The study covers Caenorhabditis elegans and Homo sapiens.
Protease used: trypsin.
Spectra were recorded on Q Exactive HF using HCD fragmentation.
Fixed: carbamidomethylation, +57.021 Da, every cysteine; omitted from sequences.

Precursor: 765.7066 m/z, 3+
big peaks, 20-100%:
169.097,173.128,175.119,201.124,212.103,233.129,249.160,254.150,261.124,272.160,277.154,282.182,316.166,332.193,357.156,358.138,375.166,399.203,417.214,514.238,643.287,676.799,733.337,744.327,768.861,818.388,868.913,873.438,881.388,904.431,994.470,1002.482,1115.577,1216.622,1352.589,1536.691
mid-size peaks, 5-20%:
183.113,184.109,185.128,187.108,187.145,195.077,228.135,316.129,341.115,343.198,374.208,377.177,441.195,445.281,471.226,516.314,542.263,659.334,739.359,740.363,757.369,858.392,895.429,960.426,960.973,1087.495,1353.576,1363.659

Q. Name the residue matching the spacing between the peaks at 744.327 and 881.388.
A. Gap 137.061: histidine (H), residue mass 137.059.

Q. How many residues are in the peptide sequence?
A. A total of 20 residues.

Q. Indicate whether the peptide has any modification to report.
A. No modifications to list.

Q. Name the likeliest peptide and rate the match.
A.
- NPYLATVAINDELHTEHSDR - 99%

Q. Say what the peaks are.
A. 173.13 TV-CO internal, 175.12 y1+, 183.11 TV-H2O internal, 184.11 a2+, 185.13 LA internal, 195.08 b2-NH3+, 201.12 TV internal, 212.10 b2+, 228.14 IN internal, 233.13 PY-CO internal, 249.16 YL-CO internal, 254.15 ATV-H2O internal, 261.12 PY internal, 272.16 ATV internal, 277.15 YL internal, 343.20 ATVA internal, 357.16 b3-H2O+, 358.14 b3-NH3+, 374.21 PYL internal, 375.17 b3+, 377.18 y3+, 441.20 y7++, 471.23 b4-NH3+, 514.24 y4+, 542.26 b5-NH3+, 643.29 y5+, 676.80 y11++, 733.34 y12++, 744.33 y6+, 768.86 y13++, 818.39 y14++, 868.91 y15++, 881.39 y7+, 895.43 y16-H2O++, 904.43 y16++, 960.97 y17++, 994.47 y8+, 1352.59 y11+, 1536.69 y13+

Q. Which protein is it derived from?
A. NADPH--cytochrome P450 reductase (emb-8, Q09590, Caenorhabditis elegans), residues 271 to 290.

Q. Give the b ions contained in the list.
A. b2 and b3.